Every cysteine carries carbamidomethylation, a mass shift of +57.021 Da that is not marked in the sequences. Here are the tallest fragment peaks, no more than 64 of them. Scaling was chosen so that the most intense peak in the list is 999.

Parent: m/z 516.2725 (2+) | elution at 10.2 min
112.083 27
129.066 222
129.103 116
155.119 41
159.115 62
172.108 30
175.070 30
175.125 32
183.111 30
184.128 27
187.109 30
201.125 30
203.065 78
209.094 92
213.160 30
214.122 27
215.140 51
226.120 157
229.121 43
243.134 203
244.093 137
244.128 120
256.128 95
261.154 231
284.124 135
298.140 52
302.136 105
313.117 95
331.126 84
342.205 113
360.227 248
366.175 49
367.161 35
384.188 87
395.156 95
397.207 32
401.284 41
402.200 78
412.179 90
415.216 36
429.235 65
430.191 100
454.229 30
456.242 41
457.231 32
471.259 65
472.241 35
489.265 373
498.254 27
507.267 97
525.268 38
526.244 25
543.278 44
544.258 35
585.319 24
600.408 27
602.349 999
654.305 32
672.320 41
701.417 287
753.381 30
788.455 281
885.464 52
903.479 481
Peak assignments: b(2) = 129.066; y(1)-H2O = 129.103; int DS-CO = 175.070; int SV = 187.109; int DS = 203.065; int VL = 213.160; int LE-CO = 215.140; int LE = 243.134; b(3) = 244.093; y(2)-NH3 = 244.128; y(2) = 261.154; int DSV-H2O = 284.124; int DSV = 302.136; b(4)-H2O = 313.117; b(4) = 331.126; y(6)-H2O²⁺ = 342.205; y(3) = 360.227; a(5) = 402.200; b(5)-H2O = 412.179; int DSVL = 415.216; int SVLE = 429.235; b(5) = 430.191; int LEVN = 456.242; y(4)-H2O = 471.259; y(4)-NH3 = 472.241; y(4) = 489.265; parent-H2O²⁺ = 507.267; b(6)-H2O = 525.268; b(6) = 543.278; y(5)-NH3 = 585.319; y(5) = 602.349; b(7)-H2O = 654.305; b(7) = 672.320; y(6) = 701.417; b(8)-H2O = 753.381; y(7) = 788.455; y(8)-H2O = 885.464; y(8) = 903.479
Peptide: GADSVLEVNK - 0.99
Monoisotopic mass: 1030.5295 Da
Intensity explained: 81%
Cleavages seen: 7 of 9
Precursor neutral mass: 1030.530 Da
Order not shown by the fragments: G1-A2, N9-K10

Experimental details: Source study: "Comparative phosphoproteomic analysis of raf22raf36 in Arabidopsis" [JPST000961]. Sample species: Arabidopsis thaliana. Proteins were subjected to digestion with trypsin. The mass spectrometer used for acquisition was TripleTOF 5600.